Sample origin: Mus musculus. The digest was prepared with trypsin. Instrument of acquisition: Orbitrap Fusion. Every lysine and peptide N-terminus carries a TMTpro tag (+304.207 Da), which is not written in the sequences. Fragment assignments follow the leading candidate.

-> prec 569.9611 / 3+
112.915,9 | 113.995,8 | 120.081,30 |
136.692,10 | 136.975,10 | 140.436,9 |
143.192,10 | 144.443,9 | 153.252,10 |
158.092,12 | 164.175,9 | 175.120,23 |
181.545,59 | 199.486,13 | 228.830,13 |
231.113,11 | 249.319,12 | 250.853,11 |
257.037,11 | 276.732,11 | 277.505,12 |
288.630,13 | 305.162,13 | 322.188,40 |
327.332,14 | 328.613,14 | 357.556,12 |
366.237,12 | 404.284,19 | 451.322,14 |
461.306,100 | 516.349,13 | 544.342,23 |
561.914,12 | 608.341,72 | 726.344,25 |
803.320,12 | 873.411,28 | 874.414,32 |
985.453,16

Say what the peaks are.
175.120 (y1+), 322.188 (y2+), 726.344 (y6+), 873.411 (y7+), 404.284 (b1+), 461.306 (b2+), 608.341 (b3+), 158.092 (y1-NH3+), 305.162 (y2-NH3+), 544.342 (b3-CH4SO+), 120.081 (imm(F))

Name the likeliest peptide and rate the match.
VGM[+15.9949]VQFSTSEFR - very strong